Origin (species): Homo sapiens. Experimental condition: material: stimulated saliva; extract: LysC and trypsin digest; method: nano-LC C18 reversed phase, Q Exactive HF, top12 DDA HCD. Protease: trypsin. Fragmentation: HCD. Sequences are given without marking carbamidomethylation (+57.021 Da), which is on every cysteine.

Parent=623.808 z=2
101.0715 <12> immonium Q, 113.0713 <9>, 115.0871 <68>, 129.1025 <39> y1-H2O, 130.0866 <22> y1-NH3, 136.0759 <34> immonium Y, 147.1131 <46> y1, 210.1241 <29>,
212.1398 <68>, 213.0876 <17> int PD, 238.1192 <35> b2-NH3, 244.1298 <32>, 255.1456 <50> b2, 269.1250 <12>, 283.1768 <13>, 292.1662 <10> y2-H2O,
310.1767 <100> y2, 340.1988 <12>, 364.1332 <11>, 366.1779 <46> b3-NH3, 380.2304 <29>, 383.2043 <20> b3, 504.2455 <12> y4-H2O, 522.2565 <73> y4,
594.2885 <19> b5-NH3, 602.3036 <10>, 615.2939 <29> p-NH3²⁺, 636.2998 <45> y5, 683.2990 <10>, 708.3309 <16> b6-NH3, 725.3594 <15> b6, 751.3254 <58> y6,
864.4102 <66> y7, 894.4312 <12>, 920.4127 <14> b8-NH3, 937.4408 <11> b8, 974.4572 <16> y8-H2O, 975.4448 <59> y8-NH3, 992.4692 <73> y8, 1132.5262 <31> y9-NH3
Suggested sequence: PR[Deamidated]QIDNPDYK, probability 0.99
Modifications: citrullination on R2
Elemental formula: C54H83N15O19
Backbone bonds with an ion: 7 of 9
Source protein: Calreticulin (CALR, P27797)
Protein positions: 277-286